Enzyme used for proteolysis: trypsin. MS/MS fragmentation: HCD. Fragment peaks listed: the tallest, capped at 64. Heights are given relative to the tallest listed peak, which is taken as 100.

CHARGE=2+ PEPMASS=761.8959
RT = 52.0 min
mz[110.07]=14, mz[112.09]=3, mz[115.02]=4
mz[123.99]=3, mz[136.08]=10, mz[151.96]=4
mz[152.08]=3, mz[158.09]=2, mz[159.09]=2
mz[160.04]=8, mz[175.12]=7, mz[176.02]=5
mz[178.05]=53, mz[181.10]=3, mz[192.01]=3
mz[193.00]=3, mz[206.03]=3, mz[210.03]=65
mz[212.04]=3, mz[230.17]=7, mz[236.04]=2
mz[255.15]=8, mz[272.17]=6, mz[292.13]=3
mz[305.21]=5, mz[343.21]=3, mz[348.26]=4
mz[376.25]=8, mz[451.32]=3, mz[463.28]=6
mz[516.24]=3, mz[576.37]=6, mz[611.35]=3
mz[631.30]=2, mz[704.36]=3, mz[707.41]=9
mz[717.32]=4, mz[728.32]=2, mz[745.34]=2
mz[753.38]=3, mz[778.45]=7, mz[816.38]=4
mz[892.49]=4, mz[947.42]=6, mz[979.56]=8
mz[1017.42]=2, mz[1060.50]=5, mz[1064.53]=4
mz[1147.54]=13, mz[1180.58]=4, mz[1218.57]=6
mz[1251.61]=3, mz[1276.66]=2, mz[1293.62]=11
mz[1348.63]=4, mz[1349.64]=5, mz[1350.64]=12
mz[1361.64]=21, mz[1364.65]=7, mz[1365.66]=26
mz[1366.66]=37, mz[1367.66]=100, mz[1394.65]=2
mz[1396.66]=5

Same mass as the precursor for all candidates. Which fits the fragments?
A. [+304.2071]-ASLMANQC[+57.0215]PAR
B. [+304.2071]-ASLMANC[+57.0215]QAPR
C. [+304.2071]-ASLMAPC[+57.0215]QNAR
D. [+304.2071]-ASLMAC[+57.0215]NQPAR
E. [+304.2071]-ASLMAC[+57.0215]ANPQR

[+304.2071]-ASLMANC[+57.0215]QAPR, candidate B. How many b and y ions does each candidate match? 15 for A, 17 for B, 11 for C, 13 for D and 11 for E.

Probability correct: 99%
Ions assigned:
  112.09 R-NH3 immonium
  158.09 y1-NH3
  175.12 y1
  255.15 y2-NH3
  272.17 y2
  305.21 cleaved tag
  343.21 y3
  348.26 a1
  376.25 b1
  463.28 b2
  576.37 b3
  631.30 y5
  707.41 b4
  728.32 y6-NH3
  745.34 y6
  753.38 parent-NH3 2+
  778.45 b5
  816.38 y7
  892.49 b6
  947.42 y8
  1060.50 y9
  1147.54 y10
  1180.58 b8
  1251.61 b9